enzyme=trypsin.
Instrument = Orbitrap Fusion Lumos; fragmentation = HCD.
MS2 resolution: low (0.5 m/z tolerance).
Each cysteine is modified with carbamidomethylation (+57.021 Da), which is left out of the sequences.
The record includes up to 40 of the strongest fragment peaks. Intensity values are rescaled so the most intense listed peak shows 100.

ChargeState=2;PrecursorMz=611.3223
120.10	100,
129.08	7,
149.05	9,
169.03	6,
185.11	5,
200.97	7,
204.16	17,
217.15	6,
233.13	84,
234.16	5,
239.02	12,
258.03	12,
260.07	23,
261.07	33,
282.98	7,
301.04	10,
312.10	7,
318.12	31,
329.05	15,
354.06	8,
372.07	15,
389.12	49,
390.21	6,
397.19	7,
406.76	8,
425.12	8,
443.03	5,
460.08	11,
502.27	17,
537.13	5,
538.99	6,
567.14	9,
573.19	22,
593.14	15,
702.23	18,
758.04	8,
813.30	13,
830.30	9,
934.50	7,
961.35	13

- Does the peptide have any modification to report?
  The answer is no.

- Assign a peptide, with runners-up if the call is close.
  FLMQEAIANGK
Match confidence: very strong, 99%
Other candidates: none

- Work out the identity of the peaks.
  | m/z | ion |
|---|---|
| 233.13 | a2 |
| 389.12 | y4 |
| 261.07 | b2 |
| 318.12 | y3 |
| 573.19 | y6 |
| 702.23 | y7 or b6-H2O |
| 502.27 | y5 |
| 204.16 | y2 |
| 372.07 | y4-NH3 |
| 813.30 | y8-NH3 |
| 961.35 | y9 |
| 301.04 | y3-NH3 |
| 830.30 | y8 |
| 406.76 | y8-H2O^2 |
| 129.08 | y1-H2O |
| 390.21 | y4 isotope |

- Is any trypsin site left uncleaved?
  Count: 0.

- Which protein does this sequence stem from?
  Uncharacterized protein ORF127 (ORF127, F1D1F0, Vibrio phage), residues 82 to 92.